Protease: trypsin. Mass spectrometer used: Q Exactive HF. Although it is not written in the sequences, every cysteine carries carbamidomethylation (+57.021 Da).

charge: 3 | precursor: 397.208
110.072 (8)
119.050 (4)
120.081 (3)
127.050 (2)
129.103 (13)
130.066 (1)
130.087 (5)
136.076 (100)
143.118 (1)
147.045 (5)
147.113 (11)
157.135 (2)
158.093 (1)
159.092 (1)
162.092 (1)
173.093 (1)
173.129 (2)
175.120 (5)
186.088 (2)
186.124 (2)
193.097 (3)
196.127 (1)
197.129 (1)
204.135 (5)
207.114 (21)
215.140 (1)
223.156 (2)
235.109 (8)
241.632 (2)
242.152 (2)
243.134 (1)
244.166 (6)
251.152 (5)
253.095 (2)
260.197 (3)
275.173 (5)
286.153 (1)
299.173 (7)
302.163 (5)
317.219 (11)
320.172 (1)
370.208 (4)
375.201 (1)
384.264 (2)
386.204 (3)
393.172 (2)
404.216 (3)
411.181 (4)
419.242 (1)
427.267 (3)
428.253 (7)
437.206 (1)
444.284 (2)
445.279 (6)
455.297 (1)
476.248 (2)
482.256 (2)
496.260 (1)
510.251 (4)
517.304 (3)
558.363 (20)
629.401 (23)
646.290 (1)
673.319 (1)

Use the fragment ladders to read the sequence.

The precursor ion (m/z 397.208, charge 3+) has a neutral mass of 1188.602 Da.

y ions, from the C-terminus, starting at water plus a proton (19.018):
y1 147.113: +128.095 = K
y2 204.135: +57.022 = G
y3 275.173: +71.038 = A
y4 404.216: +129.043 = E
y5 517.304: +113.088 = L/I
From the last y ion up to MH+: 672.31 = an unread stretch

b ladder, read from the N-terminal end, beginning with a proton (1.007):
b2 251.152: +250.145 = a gap that fits H + L/I (order open)
b3 411.181: +160.029 = C(+57.02)
b4 510.251: +99.070 = V
b5 673.319: +163.068 = Y

Sequence with mass gaps: <gap 250.145>CVYLEAGK. Each L may be isoleucine.

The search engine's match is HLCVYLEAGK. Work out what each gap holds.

HL accounts for the 250.145 gap (calc. 250.143).
Peptide mass: 1188.596 Da (calculated).

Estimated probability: 0.99
Assignments: 110.072: Imm-H, 129.103: y1-H2O, 130.087: y1-NH3, 136.076: Imm-Y, 147.113: y1, 186.124: y2-H2O, 204.135: y2, 215.140: int. LE-CO, 223.156: a2, 243.134: int. LE, 251.152: b2, 275.173: y3, 386.204: y4-H2O, 393.172: b3-H2O, 404.216: y4, 411.181: b3, 482.256: a4, 510.251: b4, 517.304: y5, 673.319: b5